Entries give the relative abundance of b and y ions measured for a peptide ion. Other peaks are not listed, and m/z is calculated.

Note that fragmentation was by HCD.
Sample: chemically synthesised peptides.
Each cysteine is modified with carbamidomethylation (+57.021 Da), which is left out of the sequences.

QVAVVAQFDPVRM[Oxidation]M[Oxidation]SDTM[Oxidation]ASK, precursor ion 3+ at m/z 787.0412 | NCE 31
<pre>
> 147.113 32 y1
> 228.134 84 b2
> 234.145 37 y2
> 299.171 100 b3
> 305.182 25 y3
> 398.240 42 b4
> 553.265 43 y5
> 701.312 87 y12++
> 758.826 22 y13++
> 832.360 53 y14++
> 896.389 32 y15++
> 931.908 93 y16++
> 981.442 61 y17++
> 1030.976 13 y18++
> 1066.495 52 y19++
> 1401.617 9 y12
</pre>

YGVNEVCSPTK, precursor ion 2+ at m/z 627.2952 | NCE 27
<pre>
> 147.113 4 y1
> 221.092 47 b2
> 248.160 3 y2
> 320.160 18 b3
> 345.213 21 y3
> 432.245 20 y4
> 434.203 8 b4
> 467.719 7 y8++
> 517.253 9 y9++
> 545.763 2 y10++
> 563.246 10 b5
> 592.276 52 y5
> 662.314 4 b6
> 691.344 61 y6
> 820.387 35 y7
> 822.345 1 b7
> 909.377 2 b8
> 934.430 100 y8
> 1033.498 13 y9
> 1090.520 27 y10
> 1107.478 1 b10
</pre>

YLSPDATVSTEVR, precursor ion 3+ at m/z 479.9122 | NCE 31
<pre>
> 175.119 37 y1
> 252.642 3 y4++
> 274.187 41 y2
> 277.155 29 b2
> 296.158 4 y5++
> 364.187 10 b3
> 403.230 16 y3
> 461.239 3 b4
> 504.278 27 y4
> 576.266 8 b5
> 591.310 100 y5
> 647.304 10 b6
> 690.378 20 y6
> 748.351 9 b7
> 791.426 6 y7
> 862.463 4 y8
</pre>

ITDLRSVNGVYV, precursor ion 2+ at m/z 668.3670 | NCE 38
<pre>
> 118.086 16 y1
> 215.139 16 b2
> 281.150 100 y2
> 330.166 5 b3
> 478.762 5 b9++
> 599.351 15 b5
> 686.383 6 b6
> 785.452 4 b7
> 899.495 12 b8
> 956.516 99 b9
> 1006.568 5 y9
> 1055.584 54 b10
> 1121.595 9 y10
> 1218.648 4 b11
> 1222.643 7 y11
</pre>

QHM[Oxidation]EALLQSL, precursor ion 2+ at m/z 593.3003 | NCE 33
<pre>
> 110.071 3 Imm-H
> 132.102 35 y1
> 219.134 65 y2
> 266.125 7 b2
> 307.124 10 b5++
> 347.193 8 y3
> 363.666 8 b6++
> 413.160 7 b3
> 420.208 5 b7++
> 460.277 1 y4
> 484.237 1 b8++
> 542.203 7 b4
> 613.240 40 b5
> 726.324 100 b6
> 839.408 37 b7
> 967.467 8 b8
> 1054.499 1 b9
</pre>

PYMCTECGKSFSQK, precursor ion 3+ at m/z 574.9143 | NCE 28
<pre>
> 147.113 9 y1
> 261.123 28 b2
> 275.171 2 y2
> 362.203 4 y3
> 362.703 1 y6++
> 391.214 1 y7++
> 392.164 5 b3
> 471.229 9 y8++
> 509.272 3 y4
> 535.750 1 y9++
> 552.195 3 b4
> 586.274 9 y10++
> 596.304 12 y5
> 607.736 2 b10++
> 653.242 2 b5
> 666.290 38 y11++
> 681.270 1 b11++
> 724.786 1 b12++
> 731.810 100 y12++
> 781.420 6 y7
> 782.285 4 b6
> 788.815 1 b13++
> 813.341 58 y13++
> 941.451 6 y8
> 999.337 1 b8
> 1070.494 3 y9
> 1127.432 1 b9
> 1171.541 4 y10
> 1331.572 2 y11
</pre>

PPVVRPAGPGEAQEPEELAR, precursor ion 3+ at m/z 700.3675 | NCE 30
<pre>
> 195.113 4 b2
> 246.156 4 y2
> 294.181 6 b3
> 357.693 24 y6++
> 359.240 6 y3
> 387.735 4 b8++
> 486.243 5 y8++
> 488.283 8 y4
> 529.293 14 b11++
> 549.351 3 b5
> 564.812 15 b12++
> 586.283 3 y10++
> 617.325 6 y5
> 628.841 15 b13++
> 663.320 6 y12++
> 693.362 36 b14++
> 714.378 83 y6
> 774.462 3 b8
> 843.421 23 y7
> 853.926 4 y16++
> 903.461 18 y17++
> 952.995 23 y18++
> 971.479 16 y8
> 1001.521 100 y19++
> 1042.516 8 y9
> 1057.579 5 b11
</pre>

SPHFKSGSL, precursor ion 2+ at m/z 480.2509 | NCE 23
<pre>
> 110.071 1 Imm-H
> 132.102 1 y1
> 185.092 2 b2
> 219.134 1 y2
> 322.151 2 b3
> 363.187 1 y4
> 388.208 100 y7++
> 414.704 1 b8++
> 436.735 5 y8++
> 469.219 1 b4
> 491.282 2 y5
> 597.314 1 b5
> 638.351 6 y6
> 684.346 1 b6
> 741.368 1 b7
> 775.410 5 y7
> 828.400 1 b8
</pre>

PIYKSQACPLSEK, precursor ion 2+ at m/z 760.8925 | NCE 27
<pre>
> 147.113 14 y1
> 211.144 58 b2
> 276.155 10 y2
> 363.187 32 y3
> 374.207 44 b3
> 502.302 29 b4
> 573.324 49 y5
> 589.334 14 b5
> 623.318 6 b11++
> 655.824 100 y11++
> 687.840 8 b12++
> 712.366 16 y12++
> 733.355 27 y6
> 788.430 12 b7
> 804.392 26 y7
> 932.451 17 y8
> 948.461 26 b8
> 1019.483 94 y9
> 1147.578 42 y10
> 1158.598 16 b10
> 1245.630 9 b11
> 1310.641 44 y11
</pre>

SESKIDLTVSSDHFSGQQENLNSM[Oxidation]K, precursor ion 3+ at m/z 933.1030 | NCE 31
<pre>
> 147.113 24 y1
> 217.082 78 b2
> 294.148 30 y2
> 304.114 27 b3
> 381.180 65 y3
> 432.209 44 b4
> 495.223 46 y4
> 545.293 98 b5
> 608.307 15 y5
> 660.320 54 b6
> 700.339 43 b13++
> 722.350 28 y6
> 768.349 25 y13++
> 773.404 23 b7
> 773.873 27 b14++
> 817.389 11 b15++
> 851.393 23 y7
> 874.452 13 b8
> 909.929 14 b17++
> 962.429 18 y17++
> 973.958 10 b18++
> 979.451 13 y8
> 1012.953 32 y18++
> 1038.479 31 b19++
> 1069.495 16 y19++
> 1095.501 100 b20++
> 1127.008 43 y20++
> 1152.043 66 b21++
> 1164.531 23 y10
> 1183.550 31 y21++
> 1251.563 42 y11
> 1252.580 35 b23++
> 1262.611 22 b12
> 1398.632 15 y12
> 1399.670 24 b13
</pre>

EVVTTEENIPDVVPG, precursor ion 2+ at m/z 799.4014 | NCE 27
<pre>
> 173.092 100 y2
> 229.118 3 b2
> 272.160 5 y3
> 328.187 2 b3
> 429.234 1 b4
> 530.282 1 b5
> 583.309 3 y6
> 659.325 2 b6
> 788.367 3 b7
> 902.410 8 b8
> 1015.494 26 b9
> 1227.574 2 b11
> 1326.642 3 b12
> 1425.711 3 b13
</pre>